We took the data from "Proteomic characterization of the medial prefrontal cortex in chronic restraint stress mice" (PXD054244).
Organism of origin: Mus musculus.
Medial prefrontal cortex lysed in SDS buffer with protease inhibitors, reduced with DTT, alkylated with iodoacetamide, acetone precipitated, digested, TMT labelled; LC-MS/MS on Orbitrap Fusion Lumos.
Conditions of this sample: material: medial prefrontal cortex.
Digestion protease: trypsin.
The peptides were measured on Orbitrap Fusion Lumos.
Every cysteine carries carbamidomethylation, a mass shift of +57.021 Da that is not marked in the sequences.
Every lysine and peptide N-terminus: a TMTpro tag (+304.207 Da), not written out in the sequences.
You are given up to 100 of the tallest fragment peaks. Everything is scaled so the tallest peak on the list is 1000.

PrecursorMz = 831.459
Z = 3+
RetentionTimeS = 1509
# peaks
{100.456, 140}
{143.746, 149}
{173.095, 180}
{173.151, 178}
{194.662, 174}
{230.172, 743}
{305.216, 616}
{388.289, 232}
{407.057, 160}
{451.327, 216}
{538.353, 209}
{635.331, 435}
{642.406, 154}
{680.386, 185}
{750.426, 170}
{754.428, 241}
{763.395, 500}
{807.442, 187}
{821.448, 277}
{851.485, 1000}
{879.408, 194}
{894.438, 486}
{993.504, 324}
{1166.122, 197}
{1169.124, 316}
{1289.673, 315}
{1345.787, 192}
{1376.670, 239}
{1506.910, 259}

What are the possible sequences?
1. SNEQMVSEKPSESK: confident

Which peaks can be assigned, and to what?
ion	m/z
y1+	451.33
y2+	538.35
y4+	754.43
y5+	851.49
y6++	642.41
y8++	750.43
b3+	635.33
b4+	763.40
b5+	894.44
b6+	993.50
b9++	821.45
intact tag	305.22

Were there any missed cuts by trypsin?
There are none.